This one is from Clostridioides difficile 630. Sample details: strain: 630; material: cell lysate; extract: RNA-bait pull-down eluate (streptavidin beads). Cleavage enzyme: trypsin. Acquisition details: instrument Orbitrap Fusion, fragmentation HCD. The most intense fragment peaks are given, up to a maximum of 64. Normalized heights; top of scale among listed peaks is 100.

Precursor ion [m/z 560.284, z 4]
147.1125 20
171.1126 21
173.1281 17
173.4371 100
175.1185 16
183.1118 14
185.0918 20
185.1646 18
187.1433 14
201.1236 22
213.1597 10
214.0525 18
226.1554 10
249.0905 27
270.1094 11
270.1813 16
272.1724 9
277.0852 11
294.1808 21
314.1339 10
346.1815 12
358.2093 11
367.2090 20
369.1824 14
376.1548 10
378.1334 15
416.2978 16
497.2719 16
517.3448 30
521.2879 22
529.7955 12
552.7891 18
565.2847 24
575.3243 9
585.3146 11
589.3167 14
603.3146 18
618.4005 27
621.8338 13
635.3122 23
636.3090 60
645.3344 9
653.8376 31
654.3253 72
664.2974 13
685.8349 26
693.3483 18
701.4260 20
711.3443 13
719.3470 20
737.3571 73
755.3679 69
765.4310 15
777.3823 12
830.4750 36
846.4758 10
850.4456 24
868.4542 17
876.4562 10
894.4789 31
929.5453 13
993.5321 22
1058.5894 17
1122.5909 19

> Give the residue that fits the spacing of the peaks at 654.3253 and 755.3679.
Spacing 101.0426 -> threonine (T), residue mass 101.0477.

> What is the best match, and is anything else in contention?
EVRPGDTLTM(ox)EVEM(ox)TTLRK
Confidence in the match: 0.99
Other possibilities: none

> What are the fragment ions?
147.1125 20 y_1
171.1126 21 n/a
173.1281 17 n/a
173.4371 100 n/a
175.1185 16 n/a
183.1118 14 n/a
185.0918 20 n/a
185.1646 18 n/a
187.1433 14 n/a
201.1236 22 a_2
213.1597 10 n/a
214.0525 18 n/a
226.1554 10 n/a
249.0905 27 internal-TM(ox)
270.1094 11 internal-PGD
270.1813 16 n/a
272.1724 9 n/a
277.0852 11 internal-M(ox)E
294.1808 21 n/a
314.1339 10 n/a
346.1815 12 n/a
358.2093 11 n/a
367.2090 20 b_3-H2O
369.1824 14 b_7-H2O++
376.1548 10 internal-M(ox)EV
378.1334 15 internal-TM(ox)E
416.2978 16 y_3
497.2719 16 y_8++
517.3448 30 y_4
521.2879 22 b_5-H2O
529.7955 12 n/a
552.7891 18 y_9-H2O++
565.2847 24 n/a
575.3243 9 n/a
585.3146 11 n/a
589.3167 14 n/a
603.3146 18 y_10-CH4SO++
618.4005 27 y_5
621.8338 13 n/a
635.3122 23 y_10++
636.3090 60 b_6-H2O
645.3344 9 n/a
653.8376 31 y_11-CH4SO++
654.3253 72 b_6
664.2974 13 n/a
685.8349 26 y_11++
693.3483 18 n/a
701.4260 20 y_6-CH4SO
711.3443 13 n/a
719.3470 20 n/a
737.3571 73 b_13++
755.3679 69 b_7
765.4310 15 y_6
777.3823 12 n/a
830.4750 36 y_7-CH4SO
846.4758 10 n/a
850.4456 24 b_8-H2O
868.4542 17 b_8
876.4562 10 y_7-H2O
894.4789 31 y_7
929.5453 13 y_8-CH4SO
993.5321 22 y_8
1058.5894 17 y_9-CH4SO
1122.5909 19 y_9